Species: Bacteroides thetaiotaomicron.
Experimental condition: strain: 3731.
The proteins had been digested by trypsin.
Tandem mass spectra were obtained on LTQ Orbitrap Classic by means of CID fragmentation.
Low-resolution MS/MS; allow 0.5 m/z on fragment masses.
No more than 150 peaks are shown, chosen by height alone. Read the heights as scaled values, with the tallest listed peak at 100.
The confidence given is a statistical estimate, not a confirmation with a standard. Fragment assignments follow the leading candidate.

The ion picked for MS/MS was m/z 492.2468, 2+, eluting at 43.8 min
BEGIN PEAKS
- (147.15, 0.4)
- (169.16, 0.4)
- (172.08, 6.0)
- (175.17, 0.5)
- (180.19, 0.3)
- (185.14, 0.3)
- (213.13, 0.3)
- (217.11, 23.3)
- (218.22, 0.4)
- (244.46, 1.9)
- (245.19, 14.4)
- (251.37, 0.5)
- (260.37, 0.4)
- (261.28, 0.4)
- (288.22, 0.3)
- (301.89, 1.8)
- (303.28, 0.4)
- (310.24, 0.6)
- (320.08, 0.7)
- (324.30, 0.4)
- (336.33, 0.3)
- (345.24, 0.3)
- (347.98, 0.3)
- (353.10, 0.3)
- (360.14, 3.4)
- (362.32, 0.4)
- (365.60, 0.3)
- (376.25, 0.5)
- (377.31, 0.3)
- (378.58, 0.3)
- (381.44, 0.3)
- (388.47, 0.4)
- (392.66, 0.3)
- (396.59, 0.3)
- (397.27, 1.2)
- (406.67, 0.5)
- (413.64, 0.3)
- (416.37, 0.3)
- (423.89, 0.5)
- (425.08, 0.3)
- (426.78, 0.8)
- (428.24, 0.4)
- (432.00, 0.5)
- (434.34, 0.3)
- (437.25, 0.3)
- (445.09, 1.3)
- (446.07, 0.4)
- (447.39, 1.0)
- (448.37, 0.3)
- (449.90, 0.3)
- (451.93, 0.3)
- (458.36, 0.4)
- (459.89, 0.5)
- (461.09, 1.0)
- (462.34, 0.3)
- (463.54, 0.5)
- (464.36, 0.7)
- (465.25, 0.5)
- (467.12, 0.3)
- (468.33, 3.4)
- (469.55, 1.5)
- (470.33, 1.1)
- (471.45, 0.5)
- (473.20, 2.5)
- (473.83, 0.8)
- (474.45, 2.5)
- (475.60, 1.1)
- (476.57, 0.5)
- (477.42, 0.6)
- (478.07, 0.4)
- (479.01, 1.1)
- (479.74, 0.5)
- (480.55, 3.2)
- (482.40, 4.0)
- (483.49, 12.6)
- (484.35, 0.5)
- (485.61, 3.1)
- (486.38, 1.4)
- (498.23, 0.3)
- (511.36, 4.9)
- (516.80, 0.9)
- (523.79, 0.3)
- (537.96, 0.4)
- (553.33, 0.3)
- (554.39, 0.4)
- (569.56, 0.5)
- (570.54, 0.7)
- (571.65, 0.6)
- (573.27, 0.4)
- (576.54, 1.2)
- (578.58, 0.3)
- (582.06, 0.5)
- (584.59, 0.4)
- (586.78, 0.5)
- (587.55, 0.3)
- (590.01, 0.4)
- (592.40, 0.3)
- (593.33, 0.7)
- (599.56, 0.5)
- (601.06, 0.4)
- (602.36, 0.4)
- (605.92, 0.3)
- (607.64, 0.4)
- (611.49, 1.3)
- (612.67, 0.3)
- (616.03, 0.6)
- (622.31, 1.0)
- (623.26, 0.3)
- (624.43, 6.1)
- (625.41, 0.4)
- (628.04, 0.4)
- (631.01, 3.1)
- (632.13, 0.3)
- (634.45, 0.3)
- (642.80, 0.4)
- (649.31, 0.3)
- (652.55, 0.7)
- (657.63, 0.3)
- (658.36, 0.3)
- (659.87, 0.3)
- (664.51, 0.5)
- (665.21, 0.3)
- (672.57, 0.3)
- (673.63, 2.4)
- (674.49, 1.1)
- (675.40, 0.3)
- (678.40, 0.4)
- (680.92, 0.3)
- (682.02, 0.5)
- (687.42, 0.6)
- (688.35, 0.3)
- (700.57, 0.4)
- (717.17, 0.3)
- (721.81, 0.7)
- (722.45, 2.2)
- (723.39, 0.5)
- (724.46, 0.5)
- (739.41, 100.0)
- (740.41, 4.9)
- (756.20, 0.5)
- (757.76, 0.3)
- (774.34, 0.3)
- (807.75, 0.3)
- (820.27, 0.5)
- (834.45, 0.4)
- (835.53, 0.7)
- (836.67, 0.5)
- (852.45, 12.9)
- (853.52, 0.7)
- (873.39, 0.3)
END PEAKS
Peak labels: 511.36 is y4; 624.43 is y5 +I; 739.41 is y6 +D; 852.45 is y7 +I; 245.19 is b2 +MI; 360.14 is b3 +D; 473.20 is b4 +I; 722.45 is y6-17; 217.11 is a2; 483.49 is p-18(2+); 625.41 is y5+i; 723.39 is y6-17+i; 740.41 is y6+i; 853.52 is y7+i
Peptide call: MIDINSYK
Confidence: 99%
Formula: C43H70N10O14S | Theoretical neutral mass: 982.4794 Da | Precursor mass error: -0.3 ppm | Explained intensity: 67% | Bonds covered: 4 of 7 | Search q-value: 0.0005 | From protein: Large ribosomal subunit protein uL13 (rplM, A0A0P0F9S0) | Measured neutral mass: 982.479 Da | Residues the ladder does not order: N5-K8